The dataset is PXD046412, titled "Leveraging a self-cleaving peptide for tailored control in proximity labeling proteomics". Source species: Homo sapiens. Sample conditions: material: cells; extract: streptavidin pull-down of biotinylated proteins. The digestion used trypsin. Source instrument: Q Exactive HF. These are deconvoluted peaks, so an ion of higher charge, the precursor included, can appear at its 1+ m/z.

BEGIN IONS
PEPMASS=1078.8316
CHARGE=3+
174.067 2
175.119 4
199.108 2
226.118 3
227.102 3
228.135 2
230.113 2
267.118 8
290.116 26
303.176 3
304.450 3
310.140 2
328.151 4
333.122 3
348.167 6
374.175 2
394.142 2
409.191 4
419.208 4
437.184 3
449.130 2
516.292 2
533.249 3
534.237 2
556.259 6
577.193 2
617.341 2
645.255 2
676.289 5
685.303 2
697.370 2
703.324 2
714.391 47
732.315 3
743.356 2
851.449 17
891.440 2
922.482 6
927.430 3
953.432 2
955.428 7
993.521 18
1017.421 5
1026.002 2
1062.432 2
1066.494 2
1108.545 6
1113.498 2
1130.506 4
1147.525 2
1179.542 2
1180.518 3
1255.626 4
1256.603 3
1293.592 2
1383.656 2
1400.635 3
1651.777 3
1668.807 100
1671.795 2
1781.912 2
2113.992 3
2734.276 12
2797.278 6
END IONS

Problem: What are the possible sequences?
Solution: AAM[Oxidation]FPETLDEGM[Oxidation]QIPSTQFDAAHPTNVQR (confidence 0.99)

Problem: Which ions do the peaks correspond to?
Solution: 175.119 y1+; 303.176 y2+; 516.292 y4+; 617.341 y5+; 714.391 y6+; 851.449 y7+; 922.482 y8+; 993.521 y9+; 1108.545 y10+; 1255.626 y11+; 1383.656 y12+; 1668.807 y15+; 1781.912 y16+; 891.440 y16++; 2113.992 y19+; 1179.542 y21++; 290.116 b3+; 437.184 b4+; 534.237 b5+; 697.370 y6-NH3+; 1651.777 y15-NH3+; 1113.498 y20-NH3++; 226.118 b3-CH4SO+; 409.191 a4+; 199.108 internal-PT; 227.102 internal-PE; 228.135 internal-VQ; 230.113 internal-TQ; 310.140 internal-PET-H2O; 328.151 internal-PET; 333.122 internal-GM[Oxidation]Q; 449.130 internal-DEGM[Oxidation]; 556.259 internal-PETLD; 676.289 internal-PSTQFD; 685.303 internal-PETLDE

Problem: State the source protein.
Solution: Catenin beta-1 (CTNNB1, P35222), residues 96 to 124.

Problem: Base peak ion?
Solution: m/z 1668.807 = y15+; the last 15 residues (PSTQFDAAHPTNVQR), charge 1+.

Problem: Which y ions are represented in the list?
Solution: y1, y2, y4, y5, y6, y7, y8, y9, y10, y11, y12, y15, y16, y19 and y21.